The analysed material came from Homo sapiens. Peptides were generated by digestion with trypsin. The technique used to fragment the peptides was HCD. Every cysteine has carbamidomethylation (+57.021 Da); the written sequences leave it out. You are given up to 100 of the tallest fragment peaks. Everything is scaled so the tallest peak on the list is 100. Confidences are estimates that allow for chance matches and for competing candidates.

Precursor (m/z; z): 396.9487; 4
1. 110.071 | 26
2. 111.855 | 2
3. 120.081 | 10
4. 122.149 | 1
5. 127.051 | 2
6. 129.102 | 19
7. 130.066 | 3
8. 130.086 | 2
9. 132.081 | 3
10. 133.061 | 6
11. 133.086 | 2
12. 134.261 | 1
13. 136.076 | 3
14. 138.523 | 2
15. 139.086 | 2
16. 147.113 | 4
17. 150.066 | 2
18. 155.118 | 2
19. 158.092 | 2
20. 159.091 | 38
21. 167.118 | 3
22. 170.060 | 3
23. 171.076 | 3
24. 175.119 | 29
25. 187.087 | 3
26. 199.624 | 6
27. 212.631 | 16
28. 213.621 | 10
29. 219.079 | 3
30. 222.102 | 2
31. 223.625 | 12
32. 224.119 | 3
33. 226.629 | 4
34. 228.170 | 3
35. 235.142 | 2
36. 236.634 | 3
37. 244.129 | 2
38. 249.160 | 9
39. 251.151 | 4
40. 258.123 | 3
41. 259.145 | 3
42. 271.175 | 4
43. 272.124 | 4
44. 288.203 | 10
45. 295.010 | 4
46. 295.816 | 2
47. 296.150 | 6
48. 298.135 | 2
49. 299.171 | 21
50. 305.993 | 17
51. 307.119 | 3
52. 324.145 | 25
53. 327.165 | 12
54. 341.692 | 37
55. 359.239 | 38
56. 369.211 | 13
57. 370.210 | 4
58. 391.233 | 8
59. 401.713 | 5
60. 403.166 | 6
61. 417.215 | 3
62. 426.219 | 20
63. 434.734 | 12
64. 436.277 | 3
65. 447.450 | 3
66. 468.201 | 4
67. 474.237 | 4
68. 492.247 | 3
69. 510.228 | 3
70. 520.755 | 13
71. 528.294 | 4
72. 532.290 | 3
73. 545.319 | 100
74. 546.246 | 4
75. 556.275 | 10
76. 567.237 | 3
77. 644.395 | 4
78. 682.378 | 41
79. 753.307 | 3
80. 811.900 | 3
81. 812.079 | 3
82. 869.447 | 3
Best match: VKDMAGDWHWALR [99%]
PTMs: none
Formula: C72H105N21O18S
Theoretical neutral mass: 1583.7667 Da
Mass error: -0.6 ppm
Cleavages seen: 10 of 12
Protein match: Protein spinster homolog 1 (SPNS1, Q9H2V7)
Position in protein: 209-221
Neutral mass: 1583.766 Da
Stretches of unproven order: V1-K2, D3-M4
Explained peaks:
110.071  imm. H
158.092  y1-NH3
159.091  imm. W
175.119  y1
228.170  b2
244.129  int KD
258.123  int WA
271.175  y2-NH3
288.203  y2
296.150  int WH-CO
324.145  int WH
341.692  y5++
359.239  y3
426.219  y6-NH3++
434.734  y6++
474.237  b4
492.247  y7++
510.228  int WHW
520.755  y8++
528.294  y4-NH3
545.319  y4
556.275  y9++
682.378  y5